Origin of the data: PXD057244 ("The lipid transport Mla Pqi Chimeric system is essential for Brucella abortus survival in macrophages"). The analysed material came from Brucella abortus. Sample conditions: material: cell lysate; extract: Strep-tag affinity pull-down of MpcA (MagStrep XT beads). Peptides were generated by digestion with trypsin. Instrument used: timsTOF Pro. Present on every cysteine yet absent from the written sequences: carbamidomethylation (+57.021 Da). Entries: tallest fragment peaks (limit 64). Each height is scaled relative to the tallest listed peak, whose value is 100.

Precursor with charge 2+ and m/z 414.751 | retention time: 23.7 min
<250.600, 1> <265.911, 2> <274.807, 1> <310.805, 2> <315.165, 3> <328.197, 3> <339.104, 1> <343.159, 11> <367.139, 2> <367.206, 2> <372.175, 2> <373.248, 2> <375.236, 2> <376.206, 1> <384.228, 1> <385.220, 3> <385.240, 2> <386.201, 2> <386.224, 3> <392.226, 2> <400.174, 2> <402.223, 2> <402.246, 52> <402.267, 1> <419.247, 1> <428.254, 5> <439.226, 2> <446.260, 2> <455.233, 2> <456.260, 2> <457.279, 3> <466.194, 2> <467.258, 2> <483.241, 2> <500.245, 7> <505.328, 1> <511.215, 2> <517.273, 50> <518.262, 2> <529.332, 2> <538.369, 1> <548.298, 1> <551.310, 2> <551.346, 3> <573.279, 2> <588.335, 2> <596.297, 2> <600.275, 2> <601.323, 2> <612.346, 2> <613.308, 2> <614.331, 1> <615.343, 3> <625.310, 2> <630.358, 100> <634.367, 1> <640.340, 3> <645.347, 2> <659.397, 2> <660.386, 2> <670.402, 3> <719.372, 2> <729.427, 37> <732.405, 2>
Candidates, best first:
1. VVLDGGLR - 99%
Calculated mass: 827.4865 Da
Source protein: Riboflavin biosynthesis protein RibD (ribD, Q57DY3)
Position in protein: 231-238
Organism: Brucella abortus
Observed mass: 827.487 Da
Order taken from the database: G5-R8
Identified fragments: 630.358 (y6) | 402.246 (y4) | 517.273 (y5) | 729.427 (y7) | 343.159 (internal LDGG) | 500.245 (y5-NH3) | 328.197 (y3-NH3) | 385.220 (y4-NH3) | 612.346 (y6-H2O)